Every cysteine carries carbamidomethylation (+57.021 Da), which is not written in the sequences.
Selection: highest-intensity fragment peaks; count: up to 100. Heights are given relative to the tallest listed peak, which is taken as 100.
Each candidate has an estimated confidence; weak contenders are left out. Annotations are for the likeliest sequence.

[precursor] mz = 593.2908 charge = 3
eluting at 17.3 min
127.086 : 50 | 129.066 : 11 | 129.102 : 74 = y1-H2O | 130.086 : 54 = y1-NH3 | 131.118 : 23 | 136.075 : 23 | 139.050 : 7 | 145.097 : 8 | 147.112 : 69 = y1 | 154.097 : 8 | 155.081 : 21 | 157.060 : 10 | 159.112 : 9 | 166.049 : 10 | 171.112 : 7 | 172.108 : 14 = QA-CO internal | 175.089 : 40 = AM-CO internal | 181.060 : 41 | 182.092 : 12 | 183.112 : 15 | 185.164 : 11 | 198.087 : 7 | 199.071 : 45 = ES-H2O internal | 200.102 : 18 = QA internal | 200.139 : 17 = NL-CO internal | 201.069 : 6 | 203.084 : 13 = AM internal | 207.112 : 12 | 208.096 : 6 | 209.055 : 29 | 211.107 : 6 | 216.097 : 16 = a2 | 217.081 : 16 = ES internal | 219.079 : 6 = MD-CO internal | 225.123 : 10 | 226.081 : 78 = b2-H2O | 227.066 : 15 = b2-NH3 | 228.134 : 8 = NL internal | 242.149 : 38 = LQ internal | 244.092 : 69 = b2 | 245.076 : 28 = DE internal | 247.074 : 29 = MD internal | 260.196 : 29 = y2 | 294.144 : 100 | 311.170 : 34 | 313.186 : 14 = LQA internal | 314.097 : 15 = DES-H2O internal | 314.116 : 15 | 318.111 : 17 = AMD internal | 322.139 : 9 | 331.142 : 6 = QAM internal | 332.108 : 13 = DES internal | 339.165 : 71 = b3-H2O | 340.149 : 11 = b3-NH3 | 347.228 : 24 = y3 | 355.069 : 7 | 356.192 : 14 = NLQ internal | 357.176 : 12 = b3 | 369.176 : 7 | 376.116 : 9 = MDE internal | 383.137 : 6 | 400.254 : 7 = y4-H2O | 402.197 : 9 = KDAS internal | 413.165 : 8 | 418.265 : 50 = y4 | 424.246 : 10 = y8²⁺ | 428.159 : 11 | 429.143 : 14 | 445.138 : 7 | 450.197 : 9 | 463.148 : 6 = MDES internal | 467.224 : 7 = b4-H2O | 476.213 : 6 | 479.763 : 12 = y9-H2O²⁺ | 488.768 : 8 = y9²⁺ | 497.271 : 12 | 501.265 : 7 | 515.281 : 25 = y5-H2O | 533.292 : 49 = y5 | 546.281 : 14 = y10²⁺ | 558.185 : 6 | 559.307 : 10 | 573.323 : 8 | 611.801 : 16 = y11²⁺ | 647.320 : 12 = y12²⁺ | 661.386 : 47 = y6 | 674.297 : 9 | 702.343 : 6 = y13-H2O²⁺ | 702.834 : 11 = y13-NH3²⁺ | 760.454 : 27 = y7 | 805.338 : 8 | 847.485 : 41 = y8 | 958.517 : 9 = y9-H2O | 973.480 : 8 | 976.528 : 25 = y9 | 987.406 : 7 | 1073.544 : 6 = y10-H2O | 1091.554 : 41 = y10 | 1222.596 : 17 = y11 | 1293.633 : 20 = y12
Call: ENLQAMDESVKDASLK (prob. 0.99)
Monoisotopic mass: 1776.8564 Da
Error: -3.3 ppm
Explained intensity: 68%
Bonds covered: 14 of 15
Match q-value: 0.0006
Measured neutral mass: 1776.851 Da
Residues the ladder does not order: E1-N2

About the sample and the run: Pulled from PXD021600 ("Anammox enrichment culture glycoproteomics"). Species listed for the study: Candidatus Kuenenia stuttgartensis and Candidatus Brocadia sapporoensis. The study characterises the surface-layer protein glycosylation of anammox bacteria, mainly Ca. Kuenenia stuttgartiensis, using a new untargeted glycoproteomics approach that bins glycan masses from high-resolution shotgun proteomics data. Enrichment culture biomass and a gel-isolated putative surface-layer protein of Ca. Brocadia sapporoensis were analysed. Experimental condition: material: enrichment culture biomass. The peptides come from proteins digested with trypsin. The peptide ions were fragmented by HCD; the mass spectrometer was Q Exactive.